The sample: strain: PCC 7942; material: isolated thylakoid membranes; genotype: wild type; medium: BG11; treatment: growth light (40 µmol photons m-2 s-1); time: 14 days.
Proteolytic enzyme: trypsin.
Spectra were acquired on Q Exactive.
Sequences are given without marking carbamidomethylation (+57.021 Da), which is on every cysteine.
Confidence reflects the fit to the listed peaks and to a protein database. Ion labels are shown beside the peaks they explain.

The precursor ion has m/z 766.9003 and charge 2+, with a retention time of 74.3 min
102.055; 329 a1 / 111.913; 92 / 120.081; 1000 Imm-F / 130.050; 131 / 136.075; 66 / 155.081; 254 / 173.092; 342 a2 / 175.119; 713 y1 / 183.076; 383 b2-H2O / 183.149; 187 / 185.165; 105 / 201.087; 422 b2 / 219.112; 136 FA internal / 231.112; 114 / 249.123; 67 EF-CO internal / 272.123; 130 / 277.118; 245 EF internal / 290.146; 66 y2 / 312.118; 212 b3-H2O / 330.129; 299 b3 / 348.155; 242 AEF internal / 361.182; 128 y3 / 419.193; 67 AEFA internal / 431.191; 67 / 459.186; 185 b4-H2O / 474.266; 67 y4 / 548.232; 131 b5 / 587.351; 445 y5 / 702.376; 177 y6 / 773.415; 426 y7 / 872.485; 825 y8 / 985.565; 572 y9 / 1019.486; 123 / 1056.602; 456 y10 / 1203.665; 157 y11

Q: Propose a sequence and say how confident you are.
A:
  EAEFAIVADIIADR - near certain

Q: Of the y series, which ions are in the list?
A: y1, y2, y3, y4, y5, y6, y7, y8, y9, y10 and y11.